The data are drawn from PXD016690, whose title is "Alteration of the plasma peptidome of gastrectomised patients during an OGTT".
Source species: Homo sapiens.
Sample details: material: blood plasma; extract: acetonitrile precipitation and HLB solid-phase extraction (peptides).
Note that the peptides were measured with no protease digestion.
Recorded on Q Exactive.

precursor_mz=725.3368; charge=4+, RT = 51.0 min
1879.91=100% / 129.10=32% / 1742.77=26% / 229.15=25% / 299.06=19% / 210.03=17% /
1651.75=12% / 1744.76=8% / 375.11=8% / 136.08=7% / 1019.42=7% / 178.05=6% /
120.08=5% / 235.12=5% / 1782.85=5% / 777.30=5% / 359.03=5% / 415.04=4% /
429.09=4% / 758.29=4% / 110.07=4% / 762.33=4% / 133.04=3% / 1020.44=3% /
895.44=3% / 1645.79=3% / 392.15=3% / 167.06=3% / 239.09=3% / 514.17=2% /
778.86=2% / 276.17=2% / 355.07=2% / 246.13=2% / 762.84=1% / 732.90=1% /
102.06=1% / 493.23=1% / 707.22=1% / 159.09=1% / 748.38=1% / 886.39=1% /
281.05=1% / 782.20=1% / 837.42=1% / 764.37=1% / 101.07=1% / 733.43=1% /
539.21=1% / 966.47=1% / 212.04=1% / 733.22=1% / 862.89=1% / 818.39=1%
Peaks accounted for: y2 +PL (229.15), y6 (748.38), y13 (1645.79), y14 +H (1782.85), y15 +P (1879.91), b6 (762.33), b9 +AAD (1019.42), b8-H2O (886.39), int PH (235.12), int FK (276.17), int FDE (392.15), int FDEF (539.21), int PHEC(cam)YA (758.29), imm E (102.06), imm H (110.07), imm F (120.08), imm C(cam) (133.04), imm Y (136.08)
Ranked matches:
- LEKC(cam)C(cam)AAADPHEC(cam)YAKVFDEFKPL	0.90
PTMs: carbamidomethylation on C4, carbamidomethylation on C5 and carbamidomethylation on C13
Calculated monoisotopic mass: 2897.3187 Da
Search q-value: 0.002
Observed mass: 2897.318 Da
Residues whose order the peaks leave open: L1-A6, A7-D9, E12-F18, D19-K22, P23-L24